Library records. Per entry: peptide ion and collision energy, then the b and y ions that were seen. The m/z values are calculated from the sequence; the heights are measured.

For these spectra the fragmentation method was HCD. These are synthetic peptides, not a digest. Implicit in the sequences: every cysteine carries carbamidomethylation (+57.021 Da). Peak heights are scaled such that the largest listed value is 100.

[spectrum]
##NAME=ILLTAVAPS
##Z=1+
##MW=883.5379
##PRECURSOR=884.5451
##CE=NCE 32
[203.1026,84.6](y2)  [227.1754,93.8](b2)  [274.1397,40.0](y3)  [340.2595,32.3](b3)  [441.3072,29.2](b4)
[512.3442,100.0](b5)  [611.4127,52.3](b6)  [682.4498,26.1](b7)

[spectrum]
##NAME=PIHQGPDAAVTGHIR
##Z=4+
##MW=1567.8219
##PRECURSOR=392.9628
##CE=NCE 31
[174.6051,4.0](b3++)  [175.1190,30.0](y1)  [211.1441,2.0](b2)  [213.1346,21.0](y3++)  [228.1380,1.0](y6+++)
[238.6344,16.0](b4++)  [241.6453,13.0](y4++)  [267.1452,14.0](b5++)  [288.2030,24.0](y2)  [292.1692,28.0](y5++)
[315.6715,1.0](b6++)  [341.7034,13.0](y6++)  [346.1893,16.0](y10+++)  [348.2030,23.0](b3)  [373.1850,40.0](b7++)
[377.2219,10.0](y7++)  [408.7036,29.0](b8++)  [412.7405,5.0](y8++)  [425.2619,20.0](y3)  [444.2221,9.0](b9++)
[453.5690,2.0](y13+++)  [470.2540,6.0](y9++)  [476.2616,4.0](b4)  [482.2834,64.0](y4)  [518.7803,5.0](y10++)
[533.2831,13.0](b5)  [547.2911,2.0](y11++)  [583.3311,100.0](y5)  [682.3995,26.0](y6)  [745.3628,4.0](b7)
[753.4366,12.0](y7)  [816.3999,7.0](b8)  [824.4737,6.0](y8)  [887.4370,6.0](b9)  [939.5007,5.0](y9)

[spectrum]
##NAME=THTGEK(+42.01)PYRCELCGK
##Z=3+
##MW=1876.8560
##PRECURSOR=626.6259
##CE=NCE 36
[147.1128,12.0](y1)  [204.1343,28.0](y2)  [239.1139,100.0](b2)  [340.1616,11.0](b3)  [364.1649,29.0](y3)
[477.2490,10.0](y4)  [591.7734,13.0](y9++)  [606.2916,3.0](y5)  [676.8261,15.0](y10++)  [696.3311,3.0](b6)
[701.3145,3.0](b11++)  [766.3222,3.0](y6)  [769.8582,24.0](y12++)  [820.3820,47.0](y13++)  [1182.5394,34.0](y9)

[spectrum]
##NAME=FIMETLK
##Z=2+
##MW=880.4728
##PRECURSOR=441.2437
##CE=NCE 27
[147.1128,3.0](y1)  [260.1969,4.0](y2)  [261.1598,12.0](b2)  [361.2445,8.0](y3)  [367.7095,2.0](y6++)
[490.2871,7.0](y4)  [621.3276,100.0](y5)  [734.4117,18.0](y6)

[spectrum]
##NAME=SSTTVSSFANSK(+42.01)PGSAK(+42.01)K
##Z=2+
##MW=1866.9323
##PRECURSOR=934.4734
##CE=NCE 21
[147.1128,4.0](y1)  [317.2183,7.0](y2)  [388.2554,5.0](y3)  [475.2875,1.0](y4)  [476.2351,7.0](b5)
[532.3090,1.0](y5)  [563.2672,3.0](b6)  [629.3617,100.0](y6)  [696.8595,3.0](y13++)  [746.3937,2.0](y14++)
[796.9175,5.0](y15++)  [797.3676,1.0](b8)  [799.4672,10.0](y7)  [868.4047,4.0](b9)  [886.4993,8.0](y8)
[982.4476,4.0](b10)  [1000.5422,15.0](y9)  [1069.4796,6.0](b11)  [1071.5793,24.0](y10)  [1218.6477,11.0](y11)
[1239.5852,24.0](b12)  [1305.6797,11.0](y12)  [1392.7118,30.0](y13)  [1491.7802,2.0](y14)  [1551.7285,2.0](b16)

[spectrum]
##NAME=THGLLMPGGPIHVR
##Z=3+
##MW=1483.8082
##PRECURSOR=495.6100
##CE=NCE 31
[175.1190,9.0](y1)  [206.1268,5.0](y3++)  [239.1139,32.0](b2)  [274.1874,8.0](y2)  [296.1353,12.0](b3)
[311.1952,19.0](y5++)  [339.7059,20.0](y6++)  [368.2166,6.0](y7++)  [404.2127,2.0](b8++)  [409.2194,24.0](b4)
[411.2463,27.0](y3)  [416.7430,100.0](y8++)  [482.2633,6.0](y9++)  [522.3035,44.0](b5)  [524.3303,10.0](y4)
[621.3831,18.0](y5)  [623.8581,1.0](y12++)  [653.3439,23.0](b6)  [678.4045,13.0](y6)  [735.4260,35.0](y7)
[832.4788,53.0](y8)  [864.4396,4.0](b9)  [963.5193,3.0](y9)

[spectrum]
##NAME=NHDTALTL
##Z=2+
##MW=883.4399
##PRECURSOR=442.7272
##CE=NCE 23
[132.1019,46.0](y1)  [233.1496,70.0](y2)  [252.1091,8.0](b2)  [326.6561,3.0](b6++)  [346.2336,1.0](y3)
[367.1360,4.0](b3)  [377.1799,18.0](b7++)  [468.1837,6.0](b4)  [539.2208,46.0](b5)  [652.3049,100.0](b6)
[753.3526,38.0](b7)